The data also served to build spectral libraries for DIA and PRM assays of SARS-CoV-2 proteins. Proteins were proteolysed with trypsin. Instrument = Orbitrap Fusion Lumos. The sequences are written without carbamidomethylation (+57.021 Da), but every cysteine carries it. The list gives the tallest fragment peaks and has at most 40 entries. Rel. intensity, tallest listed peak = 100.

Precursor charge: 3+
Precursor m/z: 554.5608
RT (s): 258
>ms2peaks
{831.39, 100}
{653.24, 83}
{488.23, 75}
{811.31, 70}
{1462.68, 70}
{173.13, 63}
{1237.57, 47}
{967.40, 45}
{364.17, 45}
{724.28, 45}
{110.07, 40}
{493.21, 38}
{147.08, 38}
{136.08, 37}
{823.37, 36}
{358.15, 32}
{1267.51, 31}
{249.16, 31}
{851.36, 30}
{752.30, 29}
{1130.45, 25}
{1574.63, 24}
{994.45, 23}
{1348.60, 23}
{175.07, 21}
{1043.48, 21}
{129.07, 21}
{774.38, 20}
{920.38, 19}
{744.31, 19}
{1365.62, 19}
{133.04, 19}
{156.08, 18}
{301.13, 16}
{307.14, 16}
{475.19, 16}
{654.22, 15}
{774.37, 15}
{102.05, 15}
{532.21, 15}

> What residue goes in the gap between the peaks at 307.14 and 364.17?
That is a gap of 57.03, so it matches glycine (G) (residue mass 57.02).

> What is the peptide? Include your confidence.
SSGYHYGVSACEGCK
P(correct): 0.99

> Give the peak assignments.
m/z 102.05: immonium E
m/z 110.07: immonium H
m/z 133.04: immonium C(cam)
m/z 136.08: immonium Y
m/z 147.08: a2
m/z 175.07: b2
m/z 301.13: int. YH
m/z 307.14: y2
m/z 358.15: int. GYH
m/z 364.17: y3
m/z 475.19: y4-H2O
m/z 493.21: y4
m/z 532.21: b5
m/z 653.24: y5
m/z 724.28: y6
m/z 744.31: y13++
m/z 752.30: b7
m/z 811.31: y7
m/z 823.37: a8
m/z 851.36: b8
m/z 920.38: b9-H2O
m/z 967.40: y9
m/z 1130.45: y10
m/z 1267.51: y11
m/z 1574.63: y14

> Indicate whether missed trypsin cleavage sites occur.
None present.